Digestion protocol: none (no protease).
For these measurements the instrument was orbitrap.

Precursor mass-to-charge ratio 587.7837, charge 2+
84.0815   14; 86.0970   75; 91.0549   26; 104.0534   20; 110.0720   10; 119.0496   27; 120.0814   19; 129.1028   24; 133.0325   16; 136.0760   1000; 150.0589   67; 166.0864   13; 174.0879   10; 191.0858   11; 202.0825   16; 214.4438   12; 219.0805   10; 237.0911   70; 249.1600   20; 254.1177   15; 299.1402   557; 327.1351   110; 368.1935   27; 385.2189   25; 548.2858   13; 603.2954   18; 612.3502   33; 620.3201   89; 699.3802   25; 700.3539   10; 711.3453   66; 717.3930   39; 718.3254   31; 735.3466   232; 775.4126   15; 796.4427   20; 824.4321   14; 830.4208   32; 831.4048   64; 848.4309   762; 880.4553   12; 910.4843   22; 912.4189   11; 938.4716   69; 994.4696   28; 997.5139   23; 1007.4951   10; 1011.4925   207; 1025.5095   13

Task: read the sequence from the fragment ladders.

Precursor record: m/z 587.7837 | charge 2+ | neutral mass 1173.553 Da.

Reading from the C-terminal end, the y series starts at water plus a proton (19.018):
y1 150.0589: +131.0411 = M
y2 237.0911: +87.0322 = S
y 620.3201: +383.2290 = residues left unassigned
y 735.3466: +115.0265 = D
y 848.4309: +113.0843 = L/I
y 1011.4925: +163.0616 = Y
Mass difference, last y ion to MH+: 163.07 = Y

b series, read from the N-terminus, beginning at a proton (1.007):
b2 327.1351: +326.1278 = a mass that would fit Y + Y
b 711.3453: +384.2102 = residues left unassigned
b 824.4321: +113.0868 = L/I
b 938.4716: +114.0395 = N
b 1025.5095: +87.0379 = S
From the last b ion to the whole peptide (MH+ - H2O): 131.04 = M

Given the precursor mass, the b ion at 711.3453 and the y ion at 620.3201 break bonds that are 156.10 apart: R

Matched to YYIDRINSM, 1173.549 Da calc. Telling L from I takes more than these masses.

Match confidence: 99%
Assignments: y1 (150.0589); y2 (237.0911); y5 (620.3201); y6 (735.3466); y7 (848.4309); y8 (1011.4925); b2 (327.1351); b5 (711.3453); b6 (824.4321); b7 (938.4716); b8 (1025.5095); y2-H2O (219.0805); y5-NH3 (603.2954); y6-NH3 (718.3254); y7-H2O (830.4208); y7-NH3 (831.4048); y8-NH3 (994.4696); b8-H2O (1007.4951); a2 (299.1402); a6 (796.4427); a7 (910.4843); a8 (997.5139); internal NS-CO (174.0879); internal NS (202.0825); internal IDR (385.2189); internal YIDR (548.2858); immonium L/I (86.0970); immonium M (104.0534); immonium Y (136.0760)